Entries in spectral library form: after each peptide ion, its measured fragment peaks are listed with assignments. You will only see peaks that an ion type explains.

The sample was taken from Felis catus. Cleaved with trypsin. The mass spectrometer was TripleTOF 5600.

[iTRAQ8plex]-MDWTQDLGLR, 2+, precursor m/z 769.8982
175.120	15	y1
328.202	4	y3-NH3
408.247	4	a1
436.248	14	b1
441.284	5	y4-NH3
458.306	43	y4
551.270	27	b2
573.342	4	y5
709.363	4	a3
737.353	4	b3
802.454	8	y7
966.447	4	b5
988.511	16	y8
1081.478	13	b6
1103.553	14	y9
1234.589	44	b8-NH3
1538.788	100	precursor
Confidence in the match: firm

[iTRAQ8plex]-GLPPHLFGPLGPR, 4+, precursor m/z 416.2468
175.120	46	y1
272.173	29	y2
312.163	17	y3-NH3
329.193	29	y3
434.255	13	y12^3+
442.271	24	y4
475.315	100	b2
596.340	9	y6
743.407	44	y7
Confidence in the match: firm